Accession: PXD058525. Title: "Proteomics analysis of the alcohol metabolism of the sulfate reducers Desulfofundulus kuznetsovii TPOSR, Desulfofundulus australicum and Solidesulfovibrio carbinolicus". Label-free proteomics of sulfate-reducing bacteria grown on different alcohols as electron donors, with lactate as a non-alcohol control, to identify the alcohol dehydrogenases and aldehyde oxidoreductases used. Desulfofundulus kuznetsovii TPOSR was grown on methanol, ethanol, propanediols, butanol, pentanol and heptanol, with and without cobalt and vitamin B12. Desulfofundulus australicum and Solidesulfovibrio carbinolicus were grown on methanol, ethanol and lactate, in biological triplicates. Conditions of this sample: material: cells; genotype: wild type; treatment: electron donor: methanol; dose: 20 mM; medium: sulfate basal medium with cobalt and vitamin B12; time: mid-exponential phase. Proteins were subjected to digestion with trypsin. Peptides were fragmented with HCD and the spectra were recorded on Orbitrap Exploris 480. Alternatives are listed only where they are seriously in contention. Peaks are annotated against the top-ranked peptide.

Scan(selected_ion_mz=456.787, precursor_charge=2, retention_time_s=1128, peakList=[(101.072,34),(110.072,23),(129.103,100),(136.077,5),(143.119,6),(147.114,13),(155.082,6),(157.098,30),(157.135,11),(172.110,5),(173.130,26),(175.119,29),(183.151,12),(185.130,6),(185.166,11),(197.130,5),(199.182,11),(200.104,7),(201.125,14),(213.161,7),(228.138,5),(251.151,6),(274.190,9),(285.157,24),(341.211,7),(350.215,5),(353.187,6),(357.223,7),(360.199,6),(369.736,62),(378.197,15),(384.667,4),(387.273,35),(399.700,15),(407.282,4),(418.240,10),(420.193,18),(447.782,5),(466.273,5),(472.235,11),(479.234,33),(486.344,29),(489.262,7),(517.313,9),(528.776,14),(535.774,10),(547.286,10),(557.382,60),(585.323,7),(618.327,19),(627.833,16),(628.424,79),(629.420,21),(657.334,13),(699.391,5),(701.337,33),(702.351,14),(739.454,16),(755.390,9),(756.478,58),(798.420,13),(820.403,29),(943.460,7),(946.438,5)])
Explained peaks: 175.119 is y1 +R, 274.190 is y2 +V, 387.273 is y3 +L, 486.344 is y4 +V, 557.382 is y5 +A, 628.424 is y6 +A, 756.478 is y7 +Q, 157.098 is b2 +GV, 285.157 is b3 +Q, 739.454 is y7-NH3, 129.103 is a2, 447.782 is prec-H2O++, 172.110 is internal QA-CO, 185.166 is internal VL-CO, 200.104 is internal QA, 213.161 is internal VL, 101.072 is immonium Q
Suggested sequence: GVQAAVLVR
Reliability: high, 99%
Alternative assignments: none in contention
Modifications: none
Chemical formula: C40H73N13O11
Matched intensity: 47%
Backbone bonds with an ion: 7 of 8
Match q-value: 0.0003
Source protein: Phosphoesterase (C3Y92_06325, A0A4P6HJ52)
Observed mass: 911.559 Da